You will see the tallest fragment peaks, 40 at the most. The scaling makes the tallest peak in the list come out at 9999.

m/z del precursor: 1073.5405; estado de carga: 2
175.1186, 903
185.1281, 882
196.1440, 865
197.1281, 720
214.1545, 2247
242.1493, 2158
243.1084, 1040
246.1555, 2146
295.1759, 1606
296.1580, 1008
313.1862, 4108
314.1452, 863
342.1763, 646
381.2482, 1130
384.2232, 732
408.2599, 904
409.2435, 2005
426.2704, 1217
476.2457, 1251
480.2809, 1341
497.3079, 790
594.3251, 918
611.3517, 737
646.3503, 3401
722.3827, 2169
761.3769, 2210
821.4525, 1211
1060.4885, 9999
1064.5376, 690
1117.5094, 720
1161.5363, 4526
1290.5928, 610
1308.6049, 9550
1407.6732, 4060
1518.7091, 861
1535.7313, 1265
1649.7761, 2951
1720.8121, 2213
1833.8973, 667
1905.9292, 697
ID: QIALANQVFTPSDDAVTEAR, confident
Mods: none
Calculated monoisotopic mass: 2145.0702 Da
Share of listed intensity explained: 94%
Backbone bonds with an ion: 14 of 19
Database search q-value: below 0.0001
Source protein: L-malyl-CoA/beta-methylmalyl-CoA lyase (mclA, Q5LMF5)
Location: 255-274
Neutral mass: 2145.066 Da
Residues the ladder does not order: Q1-I2, P11-D13, A15-V16, T17-E18
Annotated peaks: y(1) 175.12; int IA 185.13; a(2) 214.15; b(2) 242.15; int NQ 243.11; y(2) 246.16; b(3)-H2O 295.18; b(3)-NH3 296.16; b(3) 313.19; int ANQ 314.15; int NQV 342.18; b(4)-H2O 408.26; b(4)-NH3 409.24; b(4) 426.27; y(4) 476.25; b(5)-NH3 480.28; b(5) 497.31; b(6)-NH3 594.33; b(6) 611.35; y(6) 646.35; b(7)-NH3 722.38; y(7) 761.38; b(8)-NH3 821.45; y(10) 1060.49; precursor-H2O^2+ 1064.54; y(11) 1161.54; y(12)-H2O 1290.59; y(12) 1308.60; y(13) 1407.67; y(14)-NH3 1518.71; y(14) 1535.73; y(15) 1649.78; y(16) 1720.81; y(17) 1833.90

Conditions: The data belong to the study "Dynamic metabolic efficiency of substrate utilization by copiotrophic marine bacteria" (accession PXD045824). Species listed for the study: Alteromonas macleodii and Ruegeria pomeroyi DSS-3. Experimental condition: strain: DSS-3; material: cells; medium: acetate. Proteolysis was carried out with trypsin. Tandem mass spectra were obtained on Orbitrap Fusion.